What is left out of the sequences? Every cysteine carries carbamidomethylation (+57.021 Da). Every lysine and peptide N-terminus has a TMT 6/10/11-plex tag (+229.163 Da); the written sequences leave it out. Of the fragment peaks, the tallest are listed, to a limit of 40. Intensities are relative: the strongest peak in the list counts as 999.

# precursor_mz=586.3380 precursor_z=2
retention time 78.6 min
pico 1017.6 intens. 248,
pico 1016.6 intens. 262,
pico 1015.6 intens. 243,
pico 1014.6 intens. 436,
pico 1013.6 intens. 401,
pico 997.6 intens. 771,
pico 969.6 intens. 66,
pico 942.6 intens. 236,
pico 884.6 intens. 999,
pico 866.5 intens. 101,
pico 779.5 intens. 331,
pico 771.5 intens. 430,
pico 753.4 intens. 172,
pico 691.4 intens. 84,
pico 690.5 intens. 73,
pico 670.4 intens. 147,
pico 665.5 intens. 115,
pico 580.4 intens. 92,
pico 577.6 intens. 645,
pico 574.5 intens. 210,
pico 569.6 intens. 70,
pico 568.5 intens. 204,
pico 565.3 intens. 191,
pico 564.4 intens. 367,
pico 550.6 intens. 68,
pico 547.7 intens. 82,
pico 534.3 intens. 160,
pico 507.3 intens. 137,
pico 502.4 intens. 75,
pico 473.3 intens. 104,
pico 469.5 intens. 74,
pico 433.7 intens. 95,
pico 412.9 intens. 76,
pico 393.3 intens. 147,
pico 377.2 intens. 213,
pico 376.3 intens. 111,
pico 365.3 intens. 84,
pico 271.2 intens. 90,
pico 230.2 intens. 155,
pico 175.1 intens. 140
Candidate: YNYTLLR (confident)
Error: +1.2 ppm
Cleavages seen: 6 of 6
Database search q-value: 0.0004
Organism: Homo sapiens
Residues the ladder does not order: none
Annotated peaks: b5 = 884.6, b6 = 997.6, parent-18^2 = 577.6, b4 = 771.5, y6 = 779.5, b4-18 = 753.4, b1 = 393.3, b3 = 670.4, y1 = 175.1, b2 = 507.3, y5 = 665.5, b5-18 = 866.5, y2-17 = 271.2, a1 = 365.3, y4 = 502.4, a6 = 969.6

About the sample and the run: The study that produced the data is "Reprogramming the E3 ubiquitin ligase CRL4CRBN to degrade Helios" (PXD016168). This one is from Homo sapiens. Experimental condition: run type: fraction series; strain: Jurkat; material: cells; health: T-cell acute lymphoblastic leukemia cell line; time: 4 hours; tmt channels: vehicle (DMSO) x3, ALV1 1 µM, ALV2 1 µM; fraction: 22. Proteins were digested with trypsin. Spectra were acquired by CID fragmentation; the instrument was Orbitrap Fusion Lumos. MS2 resolution: low (0.5 m/z tolerance).